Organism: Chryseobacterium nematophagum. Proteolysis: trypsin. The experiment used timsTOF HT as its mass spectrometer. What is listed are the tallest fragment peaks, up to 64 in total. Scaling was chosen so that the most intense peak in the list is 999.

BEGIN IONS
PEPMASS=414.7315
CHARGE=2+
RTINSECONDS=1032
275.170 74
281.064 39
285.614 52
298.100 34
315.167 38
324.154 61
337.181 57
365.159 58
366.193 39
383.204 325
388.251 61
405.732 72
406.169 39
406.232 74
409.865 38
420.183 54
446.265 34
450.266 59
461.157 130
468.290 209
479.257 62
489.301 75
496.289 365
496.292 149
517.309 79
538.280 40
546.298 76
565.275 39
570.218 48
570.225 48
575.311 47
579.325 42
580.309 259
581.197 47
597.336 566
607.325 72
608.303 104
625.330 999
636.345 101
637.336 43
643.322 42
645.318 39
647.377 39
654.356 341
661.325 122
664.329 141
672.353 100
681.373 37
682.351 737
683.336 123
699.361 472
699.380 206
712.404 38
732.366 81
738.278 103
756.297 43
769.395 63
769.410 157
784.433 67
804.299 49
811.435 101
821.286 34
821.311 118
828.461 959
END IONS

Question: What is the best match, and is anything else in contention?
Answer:
#1 RPELEGK, high, 99%

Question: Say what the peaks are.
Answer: 315.167 is y3-H2O+, 383.204 is b3+, 405.732 is prec-H2O++, 406.232 is prec-H2O++ isotope, 446.265 is y4+, 468.290 is a4+, 479.257 is b4-NH3+, 496.289 is b4+, 575.311 is y5+, 597.336 is a5+, 607.325 is b5-H2O+, 608.303 is b5-NH3+, 625.330 is b5+, 654.356 is y6-H2O+, 672.353 is y6+, 682.351 is b6+, 828.461 is prec+
Probably mixed in: C(cam)HYHGTTIAGK [z=3] - 275.170 is y3+, 461.157 is b3+, 489.301 is y5+, 647.377 is y7+, 784.433 is y8+